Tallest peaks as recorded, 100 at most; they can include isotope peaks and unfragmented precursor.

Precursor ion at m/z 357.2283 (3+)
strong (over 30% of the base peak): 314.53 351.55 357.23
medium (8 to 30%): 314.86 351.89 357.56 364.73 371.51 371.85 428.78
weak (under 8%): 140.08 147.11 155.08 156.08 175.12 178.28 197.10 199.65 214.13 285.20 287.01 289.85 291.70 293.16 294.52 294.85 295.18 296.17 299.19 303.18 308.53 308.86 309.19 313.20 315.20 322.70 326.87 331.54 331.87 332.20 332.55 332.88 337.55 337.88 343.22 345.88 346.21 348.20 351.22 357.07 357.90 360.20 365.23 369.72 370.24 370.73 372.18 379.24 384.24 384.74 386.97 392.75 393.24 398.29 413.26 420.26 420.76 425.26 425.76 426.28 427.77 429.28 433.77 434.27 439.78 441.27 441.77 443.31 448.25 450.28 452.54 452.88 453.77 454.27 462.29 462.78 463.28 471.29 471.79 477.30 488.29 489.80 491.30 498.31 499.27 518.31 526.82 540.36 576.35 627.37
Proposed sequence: GRVIRGQRK
Conf.: 99%
Runners-up: -
Monoisotopic mass: 1068.6628 Da
Precursor error: +0.2 ppm
Bond coverage: 6 of 8
Precursor neutral mass: 1068.663 Da
Peak assignments: 357.23 p(3+), 351.55 p-NH3(3+), 357.56 p(3+) M+1, 351.89 p-NH3(3+) M+1, 428.78 y7(2+), 197.10 b2-NH3, 488.29 y4, 313.20 b3, 379.24 y6(2+), 420.26 y7-NH3(2+), 429.28 y7(2+) M+1, 291.70 b5(2+), 426.28 b4, 384.24 b7(2+), 214.13 b2, 351.22 p-H2O(3+), 285.20 a3, 398.29 a4, 370.73 y6-NH3(2+), 420.76 y7-NH3(2+) M+1, 627.37 y5-NH3, 462.29 b8(2+), 498.31 y8-NH3(2+), 357.90 p(3+) M+2, 296.17 b3-NH3, 322.70 y5(2+), 384.74 b7(2+) M+1, 453.77 b8-NH3(2+), 147.11 y1

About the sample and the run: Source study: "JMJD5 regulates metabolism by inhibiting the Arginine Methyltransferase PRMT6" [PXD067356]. The study covers Homo sapiens and Mus musculus. Sample details: genotype: JMJD5 wild type. Proteins were subjected to digestion with trypsin. The spectra come from Orbitrap Fusion Lumos, and fragmentation was by HCD.